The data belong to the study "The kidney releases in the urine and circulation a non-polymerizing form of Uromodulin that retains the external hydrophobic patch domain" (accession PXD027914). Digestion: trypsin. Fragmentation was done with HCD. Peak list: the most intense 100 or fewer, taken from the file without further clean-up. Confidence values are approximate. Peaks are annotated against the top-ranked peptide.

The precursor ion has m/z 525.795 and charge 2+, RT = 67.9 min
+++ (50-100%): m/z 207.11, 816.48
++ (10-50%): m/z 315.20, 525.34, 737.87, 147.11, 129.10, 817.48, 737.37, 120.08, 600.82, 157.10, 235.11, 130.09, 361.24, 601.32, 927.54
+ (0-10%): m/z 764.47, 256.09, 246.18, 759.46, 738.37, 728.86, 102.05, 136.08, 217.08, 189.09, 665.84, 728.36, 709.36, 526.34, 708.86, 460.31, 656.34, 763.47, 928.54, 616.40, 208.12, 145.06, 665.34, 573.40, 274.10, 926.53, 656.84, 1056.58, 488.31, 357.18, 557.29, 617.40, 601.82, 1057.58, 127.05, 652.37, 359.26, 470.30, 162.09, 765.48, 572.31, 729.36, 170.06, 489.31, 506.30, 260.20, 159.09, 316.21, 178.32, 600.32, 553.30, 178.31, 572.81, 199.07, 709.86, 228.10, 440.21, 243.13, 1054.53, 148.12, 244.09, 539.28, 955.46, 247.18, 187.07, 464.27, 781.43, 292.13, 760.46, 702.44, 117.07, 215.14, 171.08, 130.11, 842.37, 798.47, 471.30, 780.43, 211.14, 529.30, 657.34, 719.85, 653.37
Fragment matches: 147.11 y1 +K; 260.20 y2 +L; 361.24 y3 +T; 460.31 y4 +V; 573.40 y5 +I; 702.44 y6 +E; 759.46 y7 +G; 816.48 y8 +G; 235.11 b2 +SF; 292.13 b3 +G; 129.10 y1-H2O; 130.09 y1-NH3; 798.47 y8-H2O; 207.11 a2; 187.07 internal-GE; 215.14 internal-TL; 243.13 internal-EI; 244.09 internal-GGE; 357.18 internal-GGEI; 102.05 imm(E); 120.08 imm(F); 130.11 y1-H2O M+1; 148.12 y1 M+1; 208.12 a2 M+1; 760.46 y7 M+1; 817.48 y8 M+1
Candidate: SFGGEIVTLK
Certainty: leaning, 75%
Other candidates: SFGGEIVTIK (doubtful, 20%)